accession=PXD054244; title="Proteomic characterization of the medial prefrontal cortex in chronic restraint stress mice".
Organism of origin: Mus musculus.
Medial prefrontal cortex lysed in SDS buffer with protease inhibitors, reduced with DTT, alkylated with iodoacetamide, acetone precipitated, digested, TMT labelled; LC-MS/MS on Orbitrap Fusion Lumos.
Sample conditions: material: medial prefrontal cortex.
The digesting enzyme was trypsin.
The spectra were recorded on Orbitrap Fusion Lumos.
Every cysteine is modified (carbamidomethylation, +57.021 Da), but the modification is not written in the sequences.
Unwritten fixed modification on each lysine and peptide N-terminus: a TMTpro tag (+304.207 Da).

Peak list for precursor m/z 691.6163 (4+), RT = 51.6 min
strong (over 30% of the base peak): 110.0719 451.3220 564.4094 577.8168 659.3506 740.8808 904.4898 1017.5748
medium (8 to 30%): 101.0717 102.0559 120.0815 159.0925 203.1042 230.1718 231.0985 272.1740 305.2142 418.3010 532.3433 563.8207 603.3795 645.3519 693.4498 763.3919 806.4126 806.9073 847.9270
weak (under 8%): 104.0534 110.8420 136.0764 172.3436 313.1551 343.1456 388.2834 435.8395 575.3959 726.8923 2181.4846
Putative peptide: INAWDLHYYMTQTEELK 0.99
Mods: only the fixed ones
Monoisotopic mass: 2762.4235 Da
Matched intensity: 81%
Cleavages seen: 12 of 16
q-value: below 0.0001
Taxon: Mus musculus
Order not shown by the fragments: W4-D5, T11-E14
Peak identities: 101.07 [imm(Q)], 102.06 [imm(E)], 104.05 [imm(M)], 110.07 [imm(H)], 136.08 [imm(Y)], 159.09 [imm(W)], 203.10 [internal TE-28], 231.10 [internal TE], 305.21 [cleaved tag], 418.30 [b1], 451.32 [y1], 532.34 [b2], 564.41 [y2], 577.82 [b7^2+], 603.38 [b3], 659.35 [b8^2+], 693.45 [y3], 740.88 [b9^2+], 806.41 [b10^2+], 806.91 [b10^2+ iso1], 847.93 [b11-18^2+], 904.49 [b5], 1017.57 [b6]